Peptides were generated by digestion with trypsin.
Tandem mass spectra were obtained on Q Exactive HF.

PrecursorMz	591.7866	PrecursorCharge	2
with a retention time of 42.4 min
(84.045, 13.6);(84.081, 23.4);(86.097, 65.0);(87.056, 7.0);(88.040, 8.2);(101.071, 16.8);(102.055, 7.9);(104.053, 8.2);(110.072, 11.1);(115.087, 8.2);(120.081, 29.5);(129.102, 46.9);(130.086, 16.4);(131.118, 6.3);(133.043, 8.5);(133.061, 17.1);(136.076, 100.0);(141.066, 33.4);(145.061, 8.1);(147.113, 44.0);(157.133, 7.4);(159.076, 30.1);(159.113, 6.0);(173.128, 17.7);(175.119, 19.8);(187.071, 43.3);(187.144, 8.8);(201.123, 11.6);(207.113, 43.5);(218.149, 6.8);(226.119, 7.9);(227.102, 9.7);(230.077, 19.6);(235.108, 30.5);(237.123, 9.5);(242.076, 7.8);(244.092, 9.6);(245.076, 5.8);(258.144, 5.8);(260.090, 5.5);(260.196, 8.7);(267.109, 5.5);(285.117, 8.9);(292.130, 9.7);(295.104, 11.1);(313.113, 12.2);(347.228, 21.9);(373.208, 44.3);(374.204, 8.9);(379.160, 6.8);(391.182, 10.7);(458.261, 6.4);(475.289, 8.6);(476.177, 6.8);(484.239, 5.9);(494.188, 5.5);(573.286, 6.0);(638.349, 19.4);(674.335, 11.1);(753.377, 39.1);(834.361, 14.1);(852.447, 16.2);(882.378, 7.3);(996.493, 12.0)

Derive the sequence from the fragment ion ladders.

The neutral mass calculated from the precursor m/z 591.7866 and charge 2+ is 1181.559 Da.

Beginning at water plus a proton (19.018), read the y ions from the C-terminus:
y1 147.113: +128.095 = K
y2 260.196: +113.083 = L/I
y3 347.228: +87.032 = S
y4 475.289: +128.061 = Q
y5 638.349: +163.060 = Y
y6 753.377: +115.028 = D
y7 852.447: +99.070 = V
y9 996.493: +144.046 = a mass that would fit G + S
Remaining mass between the last y ion and MH+: 186.07 = a mass that would fit W, or A + D, or E + G

Here is the b series, read from the N-terminus and starting from a proton (1.007):
b 187.071: +186.064 = a mass that would fit W, or A + D, or E + G
b 244.092: +57.021 = G

Given the precursor mass, the b ion at 244.092 and the y ion at 852.447 break bonds that are 87.03 apart: S

Together the steps give (186.064 Da)GSVDYQSLK, with each open stretch written as its mass. L stands for leucine or isoleucine, which have the same mass.

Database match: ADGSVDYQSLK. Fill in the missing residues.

186.064: AD, 186.064 by calculation
The peptide's calculated mass is 1181.556 Da.

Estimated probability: 99%
Peaks accounted for: 147.113 -> y1; 260.196 -> y2; 347.228 -> y3; 475.289 -> y4; 638.349 -> y5; 753.377 -> y6; 852.447 -> y7; 996.493 -> y9; 187.071 -> b2; 244.092 -> b3; 129.102 -> y1-H2O; 130.086 -> y1-NH3; 458.261 -> y4-NH3; 313.113 -> b4-H2O; 159.076 -> a2; 145.061 -> internal-GS; 173.128 -> internal-SL-CO; 201.123 -> internal-SL; 242.076 -> internal-DGS-H2O; 260.090 -> internal-DGS; 292.130 -> internal-YQ; 379.160 -> internal-YQS; 494.188 -> internal-DYQS; 84.045 -> imm(Q-NH3); 84.081 -> imm(K-NH3); 86.097 -> imm(L/I); 88.040 -> imm(D); 101.071 -> imm(Q); 136.076 -> imm(Y)